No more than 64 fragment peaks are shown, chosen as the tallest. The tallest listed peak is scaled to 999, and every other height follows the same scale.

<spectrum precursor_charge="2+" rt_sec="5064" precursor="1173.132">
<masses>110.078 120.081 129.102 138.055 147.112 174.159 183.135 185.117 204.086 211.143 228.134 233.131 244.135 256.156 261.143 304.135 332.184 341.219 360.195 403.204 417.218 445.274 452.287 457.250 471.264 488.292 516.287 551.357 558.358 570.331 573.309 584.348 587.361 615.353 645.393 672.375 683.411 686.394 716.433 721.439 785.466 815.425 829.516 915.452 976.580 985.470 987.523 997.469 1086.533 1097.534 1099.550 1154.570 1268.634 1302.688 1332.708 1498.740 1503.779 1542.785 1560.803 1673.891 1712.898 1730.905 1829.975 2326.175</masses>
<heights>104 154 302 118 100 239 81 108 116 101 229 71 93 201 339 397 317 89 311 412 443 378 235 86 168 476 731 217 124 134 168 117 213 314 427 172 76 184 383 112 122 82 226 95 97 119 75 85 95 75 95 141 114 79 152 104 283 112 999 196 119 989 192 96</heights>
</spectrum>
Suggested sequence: VGVM[+15.9949]LVGLGGNN[-17.0265]GTTFLASILANK (toss-up); VGVM[+15.9949]LVGLGGN[-17.0265]NGTTFLASILANK (long shot)
Positional isomers that this scan does not fully resolve.
Annotation (top candidate): 147.11 is y1, 445.27 is y4, 558.36 is y5, 645.39 is y6, 716.43 is y7, 829.52 is y8, 976.58 is y9, 1332.71 is y13, 1503.78 is y15, 1560.80 is y16, 1673.89 is y17, 1730.91 is y18, 1829.98 is y19, 403.20 is b4, 516.29 is b5, 615.35 is b6, 672.38 is b7, 785.47 is b8, 1268.63 is b14, 1542.79 is y16-H2O, 1712.90 is y18-H2O, 452.29 is b5-CH4SO, 551.36 is b6-CH4SO, 1498.74 is b16-H2O, 129.10 is a2, 488.29 is a5, 587.36 is a6, 228.13 is internal GLG, 304.14 is internal GVM[+15.9949], 360.20 is internal VM[+15.9949]L, 417.22 is internal GVM[+15.9949]L, 120.08 is immonium F

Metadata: Digestion enzyme: trypsin.